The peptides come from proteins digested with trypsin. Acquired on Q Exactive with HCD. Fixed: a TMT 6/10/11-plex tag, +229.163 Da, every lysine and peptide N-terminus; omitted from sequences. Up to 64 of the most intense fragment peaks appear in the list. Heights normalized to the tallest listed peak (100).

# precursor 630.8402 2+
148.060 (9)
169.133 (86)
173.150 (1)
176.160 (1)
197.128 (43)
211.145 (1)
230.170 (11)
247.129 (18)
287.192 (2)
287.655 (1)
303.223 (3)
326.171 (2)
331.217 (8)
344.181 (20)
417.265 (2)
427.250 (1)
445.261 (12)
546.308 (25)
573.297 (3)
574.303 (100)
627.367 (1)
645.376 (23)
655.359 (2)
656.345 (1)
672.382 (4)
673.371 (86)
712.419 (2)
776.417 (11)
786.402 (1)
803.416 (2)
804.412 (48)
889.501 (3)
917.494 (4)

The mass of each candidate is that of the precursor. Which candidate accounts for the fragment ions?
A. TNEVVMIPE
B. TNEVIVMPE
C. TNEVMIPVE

C

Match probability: 99%
Labelled peaks: 148.060 y1+, 169.133 internal PV-CO, 197.128 internal PV, 211.145 internal IP, 230.170 intact tag, 247.129 y2+, 303.223 a1+, 326.171 y3-H2O+, 331.217 b1+, 344.181 y3+, 417.265 a2+, 427.250 b2-H2O+, 445.261 b2+, 546.308 a3+, 574.303 b3+, 645.376 a4+, 655.359 b4-H2O+, 656.345 b4-NH3+, 673.371 b4+, 776.417 a5+, 786.402 b5-H2O+, 804.412 b5+, 889.501 a6+, 917.494 b6+